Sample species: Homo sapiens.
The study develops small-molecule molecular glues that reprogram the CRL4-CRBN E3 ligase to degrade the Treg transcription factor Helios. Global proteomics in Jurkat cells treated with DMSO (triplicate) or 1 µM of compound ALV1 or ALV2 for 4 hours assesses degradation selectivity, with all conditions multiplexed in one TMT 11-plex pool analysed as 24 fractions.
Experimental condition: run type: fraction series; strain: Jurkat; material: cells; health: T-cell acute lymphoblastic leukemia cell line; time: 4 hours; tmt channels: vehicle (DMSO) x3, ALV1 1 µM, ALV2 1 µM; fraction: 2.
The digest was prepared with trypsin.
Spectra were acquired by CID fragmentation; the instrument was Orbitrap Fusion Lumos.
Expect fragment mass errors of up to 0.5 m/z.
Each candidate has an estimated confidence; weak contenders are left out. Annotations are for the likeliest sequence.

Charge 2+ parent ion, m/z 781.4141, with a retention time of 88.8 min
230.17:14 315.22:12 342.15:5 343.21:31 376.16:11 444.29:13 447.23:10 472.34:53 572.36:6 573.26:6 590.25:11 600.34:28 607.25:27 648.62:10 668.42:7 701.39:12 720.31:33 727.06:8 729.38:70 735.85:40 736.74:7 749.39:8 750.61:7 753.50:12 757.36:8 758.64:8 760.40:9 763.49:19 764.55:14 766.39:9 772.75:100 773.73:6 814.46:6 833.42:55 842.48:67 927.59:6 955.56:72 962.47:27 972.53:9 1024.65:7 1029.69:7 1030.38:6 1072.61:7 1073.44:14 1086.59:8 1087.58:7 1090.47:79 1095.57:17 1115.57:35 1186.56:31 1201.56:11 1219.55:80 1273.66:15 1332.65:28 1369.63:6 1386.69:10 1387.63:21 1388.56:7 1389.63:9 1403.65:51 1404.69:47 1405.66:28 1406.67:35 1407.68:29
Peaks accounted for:
y3 +SNR 376.16
y4 +A 447.23
y5 +C(cam) 607.25
y6 +L 720.31
y7 +L 833.42
y8 +E 962.47
y9 +Q 1090.47
y10 +E 1219.55
b1 +(tmt)-L 343.21
b2 +E 472.34
b3 +Q 600.34
b4 +E 729.38
b5 +L 842.48
b6 +L 955.56
b7 +C(cam) 1115.57
b8 +A 1186.56
b9 +S 1273.66
b10 +N 1387.63
y5-17 590.25
y9-18 1072.61
y9-17 1073.44
y10-18 1201.56
b10-18 1369.63
a1 315.22
a2 444.29
a3 572.36
a4 701.39
a5 814.46
a6 927.59
precursor-18^2 772.75
b10 isotope 1388.56
Putative IDs:
- (tmt)-LEQELLC(cam)ASNR: firm, 99%
Calculated monoisotopic mass: 1560.8133 Da | Precursor mass error: +0.2 ppm | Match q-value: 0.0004 | Protein: A-kinase anchor protein 9 (AKAP9, Q99996) | Species: Homo sapiens | Order not shown by the fragments: none